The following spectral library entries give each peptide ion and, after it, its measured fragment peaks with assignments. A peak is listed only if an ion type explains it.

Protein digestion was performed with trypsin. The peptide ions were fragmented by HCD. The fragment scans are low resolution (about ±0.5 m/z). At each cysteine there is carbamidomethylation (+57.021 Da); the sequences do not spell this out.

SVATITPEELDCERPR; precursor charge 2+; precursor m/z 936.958
```text
159.16   65 [a2]
175.24   24 [y1]
187.14   100 [b2]
258.21   54 [b3]
272.13   50 [y2]
341.24   87 [b4-H2O]
359.19   55 [b4]
428.50   22 [y3]
454.25   25 [b5-H2O]
650.83   29 [y10++]
700.36   29 [y5-NH3]
717.44   72 [y5]
718.43   30 [y5 isotope]
928.03   23 [precursor-H2O++]
1282.76   20 [y10-H2O]
1283.81   56 [y10-NH3]
1284.76   22 [y10-NH3 isotope]
1300.76   63 [y10]
1301.68   21 [y10 isotope]
1384.73   21 [y11-NH3]
1385.78   22 [y11-NH3 isotope]
1401.83   29 [y11]
1402.90   21 [y11 isotope]
```
Est. probability: 99%